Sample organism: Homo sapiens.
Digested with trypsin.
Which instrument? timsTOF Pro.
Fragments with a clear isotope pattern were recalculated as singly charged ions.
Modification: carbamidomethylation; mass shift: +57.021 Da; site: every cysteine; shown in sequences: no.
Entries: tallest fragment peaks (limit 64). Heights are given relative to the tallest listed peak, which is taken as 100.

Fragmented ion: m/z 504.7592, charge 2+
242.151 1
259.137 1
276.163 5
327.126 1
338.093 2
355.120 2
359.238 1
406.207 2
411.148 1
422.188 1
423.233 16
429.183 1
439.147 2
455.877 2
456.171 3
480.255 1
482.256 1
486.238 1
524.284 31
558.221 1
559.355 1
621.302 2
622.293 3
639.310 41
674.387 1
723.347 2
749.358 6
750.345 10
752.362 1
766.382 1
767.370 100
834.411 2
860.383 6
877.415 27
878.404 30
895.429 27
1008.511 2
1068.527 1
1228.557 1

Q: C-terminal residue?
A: Arginine, i.e. R.

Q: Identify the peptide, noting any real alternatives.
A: IQQN[+0.9840]TFTR
Est. probability: 0.99
Competing matches: none

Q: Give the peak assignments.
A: 242.15 (b2+), 259.14 (y2-NH3+), 406.21 (y3-NH3+), 423.23 (y3+), 524.28 (y4+), 621.30 (y5-H2O+), 639.31 (y5+), 749.36 (y6-H2O+), 750.35 (y6-NH3+), 767.37 (y6+), 877.42 (y7-H2O+), 878.40 (y7-NH3+), 895.43 (y7+), 1008.51 (precursor+)

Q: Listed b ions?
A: b2.

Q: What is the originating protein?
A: Filamin-A (FLNA, P21333), residues 44 to 51 (shared; other genes: 2).

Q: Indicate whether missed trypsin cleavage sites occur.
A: No site was missed.

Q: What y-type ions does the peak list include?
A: y3, y4, y5, y6 and y7.